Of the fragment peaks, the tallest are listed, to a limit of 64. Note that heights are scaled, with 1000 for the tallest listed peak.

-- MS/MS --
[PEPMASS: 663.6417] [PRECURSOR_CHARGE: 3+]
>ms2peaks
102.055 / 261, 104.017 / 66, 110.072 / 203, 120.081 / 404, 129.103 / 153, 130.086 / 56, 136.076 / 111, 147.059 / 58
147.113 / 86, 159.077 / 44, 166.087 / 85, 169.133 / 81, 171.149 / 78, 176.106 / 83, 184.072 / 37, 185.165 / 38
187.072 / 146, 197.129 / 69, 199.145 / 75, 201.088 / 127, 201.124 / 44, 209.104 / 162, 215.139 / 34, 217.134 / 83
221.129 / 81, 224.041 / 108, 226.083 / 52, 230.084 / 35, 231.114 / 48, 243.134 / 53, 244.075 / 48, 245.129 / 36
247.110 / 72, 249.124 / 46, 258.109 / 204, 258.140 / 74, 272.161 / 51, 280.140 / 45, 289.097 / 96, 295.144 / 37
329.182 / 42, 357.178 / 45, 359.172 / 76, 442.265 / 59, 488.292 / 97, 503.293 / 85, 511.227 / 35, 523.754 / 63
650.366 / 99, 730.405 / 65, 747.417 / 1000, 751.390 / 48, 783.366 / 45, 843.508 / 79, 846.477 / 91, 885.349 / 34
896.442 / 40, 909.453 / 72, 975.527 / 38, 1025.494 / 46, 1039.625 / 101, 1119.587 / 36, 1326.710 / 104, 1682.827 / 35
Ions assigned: 102.055 = imm E, 120.081 = imm F, 136.076 = imm Y, 247.110 = b2, 329.182 = internal NIT, 359.172 = internal PFN, 503.293 = y4, 511.227 = b4, 650.366 = y5, 747.417 = y6, 846.477 = y7, 885.349 = b7, 975.527 = y8
Peptide candidates:
* VM[Oxidation]YTMENEEVPFNITR - 95%
* VMYTM[Oxidation]ENEEVPFNITR - 5%
Mods: oxidation on M2; Theoretical neutral mass: 1987.9019 Da; Intensity explained: 38%; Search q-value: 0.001; Order not shown by the fragments: V1-M2, Y3-T4, M5-N7, N13-R16

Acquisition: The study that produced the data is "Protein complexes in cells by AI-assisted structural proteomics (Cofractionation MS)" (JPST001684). Taxon: Bacillus subtilis subsp. subtilis str. 168. Sample conditions: strain: 168. Proteolysis: trypsin. Data were collected on Q Exactive.